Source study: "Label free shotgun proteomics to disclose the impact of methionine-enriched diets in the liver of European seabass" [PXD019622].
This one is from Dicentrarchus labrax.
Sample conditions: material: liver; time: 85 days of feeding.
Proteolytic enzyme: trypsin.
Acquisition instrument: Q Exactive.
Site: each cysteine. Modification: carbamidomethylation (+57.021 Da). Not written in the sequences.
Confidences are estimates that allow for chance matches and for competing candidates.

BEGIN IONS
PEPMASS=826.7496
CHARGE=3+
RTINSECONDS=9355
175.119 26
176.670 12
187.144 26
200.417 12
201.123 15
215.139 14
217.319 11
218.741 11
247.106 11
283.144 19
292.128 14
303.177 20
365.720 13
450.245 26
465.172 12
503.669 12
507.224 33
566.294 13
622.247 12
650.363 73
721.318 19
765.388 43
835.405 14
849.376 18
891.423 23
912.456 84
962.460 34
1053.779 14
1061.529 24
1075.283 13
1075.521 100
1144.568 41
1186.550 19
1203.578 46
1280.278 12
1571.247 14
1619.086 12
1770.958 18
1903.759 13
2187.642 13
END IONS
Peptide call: IPFFDDVGAVTLQYFDSLFQR
Confidence in the match: almost certain
Could also be: nothing close
Modifications: none
Elemental formula: C118H168N26O33
Monoisotopic mass: 2477.2267 Da
Error: +0.1 ppm
Share of listed intensity explained: 72%
Bond coverage: 11 of 20
Protein: SCY1 like pseudokinase 2 (scyl2, A0A8P4KAL4)
Species: Dicentrarchus labrax
Measured neutral mass: 2477.227 Da
Ion assignments: 175.119 (y1+); 187.144 (internal-TL-CO); 201.123 (internal-VT); 215.139 (internal-TL); 292.128 (internal-QY); 303.177 (y2+); 450.245 (y3+); 507.224 (internal-PFFD); 622.247 (internal-PFFDD); 650.363 (y5+); 721.318 (internal-PFFDDV); 765.388 (y6+); 891.423 (b8+); 912.456 (y7+); 962.460 (b9+); 1061.529 (b10+); 1075.521 (y8+); 1144.568 (b11-H2O+); 1186.550 (y9-NH3+); 1203.578 (y9+)